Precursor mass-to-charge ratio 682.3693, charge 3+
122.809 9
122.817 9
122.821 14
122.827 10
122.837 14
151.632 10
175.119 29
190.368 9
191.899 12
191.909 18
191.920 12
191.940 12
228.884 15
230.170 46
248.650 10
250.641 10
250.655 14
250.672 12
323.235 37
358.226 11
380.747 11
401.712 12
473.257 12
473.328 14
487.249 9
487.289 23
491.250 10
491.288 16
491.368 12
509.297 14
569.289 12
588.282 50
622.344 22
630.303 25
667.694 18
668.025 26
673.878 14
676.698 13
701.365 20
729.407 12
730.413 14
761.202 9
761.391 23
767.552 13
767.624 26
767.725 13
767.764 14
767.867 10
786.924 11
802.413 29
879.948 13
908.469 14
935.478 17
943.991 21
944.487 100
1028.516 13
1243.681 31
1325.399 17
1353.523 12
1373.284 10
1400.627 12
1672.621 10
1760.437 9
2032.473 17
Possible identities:
1. [TMT6plex]-QDDLTPEQEDK[TMT6plex]IR: 99%
Chemical formula: C81[13C]8H147N21[15N]2O31; Precursor error: +0.9 ppm; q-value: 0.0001; Protein: Small ribosomal subunit protein uS13 (rpsM, J7MG22); Precursor neutral mass: 2044.086 Da; Residues whose order the peaks leave open: P6-E7, Q8-E9, K11-I12
What each peak is:
175.119	y1
230.170	whole tag
323.235	y3(2+)
358.226	b1
380.747	y4(2+)
473.257	b2
509.297	y6(2+)
588.282	b3
622.344	y8(2+)
676.698	precursor-NH3(3+)
701.365	b4
729.407	y10(2+)
786.924	y11(2+)
802.413	b5
1028.516	b7
1243.681	y8
1400.627	b10

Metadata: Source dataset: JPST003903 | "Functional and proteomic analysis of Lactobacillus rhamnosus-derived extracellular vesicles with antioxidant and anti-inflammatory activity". This one is from Lacticaseibacillus rhamnosus. The study compares the proteomes of naturally secreted extracellular vesicles (EVs) and artificially generated cell-derived vesicles (CDVs) from a water kefir isolate of Lactobacillus rhamnosus. The vesicle types were also compared in antioxidant and anti-inflammatory cell assays. Six samples were TMT 6-plex labelled and pooled into one LC-MS/MS run. Conditions of this sample: strain: BS-Pro-8 (KCTC 15876BP); material: bacterial vesicles (extracellular vesicles and cell-derived vesicles, pooled); method: TMT 6-plex, nano-LC C18, Orbitrap Exploris 480; tmt channels: extracellular vesicles and cell-derived vesicles. Proteins were digested with trypsin. The technique used to fragment the peptides was HCD.